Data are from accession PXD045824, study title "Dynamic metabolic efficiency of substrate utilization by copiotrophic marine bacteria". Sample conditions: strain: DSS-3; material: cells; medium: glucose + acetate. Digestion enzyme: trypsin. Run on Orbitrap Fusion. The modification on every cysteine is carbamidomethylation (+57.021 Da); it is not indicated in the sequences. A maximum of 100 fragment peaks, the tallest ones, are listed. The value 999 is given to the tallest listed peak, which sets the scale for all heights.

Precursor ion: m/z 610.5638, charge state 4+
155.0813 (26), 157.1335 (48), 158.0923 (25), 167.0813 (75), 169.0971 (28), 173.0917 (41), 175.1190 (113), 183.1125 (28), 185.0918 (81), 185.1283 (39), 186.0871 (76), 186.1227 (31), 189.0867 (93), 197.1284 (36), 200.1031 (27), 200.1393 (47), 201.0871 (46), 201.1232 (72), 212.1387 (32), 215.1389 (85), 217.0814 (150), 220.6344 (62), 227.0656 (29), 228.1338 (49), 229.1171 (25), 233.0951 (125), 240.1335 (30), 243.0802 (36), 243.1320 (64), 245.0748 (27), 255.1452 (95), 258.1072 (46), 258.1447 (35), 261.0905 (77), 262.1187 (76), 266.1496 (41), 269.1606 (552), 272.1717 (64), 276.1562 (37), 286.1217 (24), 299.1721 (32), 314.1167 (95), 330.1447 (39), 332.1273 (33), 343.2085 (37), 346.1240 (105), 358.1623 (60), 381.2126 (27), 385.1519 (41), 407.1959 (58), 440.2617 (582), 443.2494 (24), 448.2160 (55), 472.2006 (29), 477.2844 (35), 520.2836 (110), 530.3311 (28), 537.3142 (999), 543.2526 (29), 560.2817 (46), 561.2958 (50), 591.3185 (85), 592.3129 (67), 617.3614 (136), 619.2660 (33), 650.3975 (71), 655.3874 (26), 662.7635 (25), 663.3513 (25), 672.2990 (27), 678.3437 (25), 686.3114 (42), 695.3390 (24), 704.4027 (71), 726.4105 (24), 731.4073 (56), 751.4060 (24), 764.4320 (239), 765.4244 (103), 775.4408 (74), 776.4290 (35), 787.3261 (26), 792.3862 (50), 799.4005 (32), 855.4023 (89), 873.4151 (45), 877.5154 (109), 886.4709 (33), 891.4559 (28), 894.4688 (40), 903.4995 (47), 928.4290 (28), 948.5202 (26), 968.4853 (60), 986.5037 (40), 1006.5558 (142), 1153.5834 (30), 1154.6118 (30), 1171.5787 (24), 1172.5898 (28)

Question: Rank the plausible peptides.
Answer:
#1 EMAADNKILGQFNLEDIPPAPR [0.99]

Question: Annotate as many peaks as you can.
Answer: 537.31 = y5 | 440.26 = y4 | 269.16 = y5^2+ | 217.08 = int(ED-CO) | 233.10 = a2 | 175.12 = y1 | 520.28 = y5-NH3 | 765.42 = y7 | 314.12 = b3-H2O | 255.15 = y2-NH3 | 855.40 = b8-H2O | 215.14 = int(LE-CO) | 261.09 = b2 | 186.09 = int(GQ) | 262.12 = int(FN) | 201.12 = int(DI-CO) | 650.40 = y6 | 243.13 = int(LE) | 272.17 = y2 | 220.63 = y4^2+ | 358.16 = int(LED) | 968.49 = b9-H2O | 561.30 = y10^2+ | 228.13 = int(NL) | 200.14 = int(NL-CO) | 258.11 = int(AAD) | 873.42 = b8 | 266.15 = int(PPA) | 385.15 = b4-H2O | 986.50 = b9 | 894.47 = y8 | 343.21 = y3 | 243.08 = b2-H2O | 332.13 = b3 | 299.17 = int(LGQ) | 227.07 = int(ED-H2O) | 472.20 = int(NLED) | 169.10 = int(PA) | 1172.59 = b11 isotope | 245.07 = int(ED) | 229.12 = int(DI) | 158.09 = y1-NH3 | 1171.58 = b11
Likely also present: GKQAEGDLEQALALMEK/3 at m/z 610.98, with 186.12 = b2 | 276.16 = y2 | 407.20 = y3 | 591.32 = y5 | 686.31 = b7 | 704.40 = y6 | 775.44 = y7 | 903.50 = y8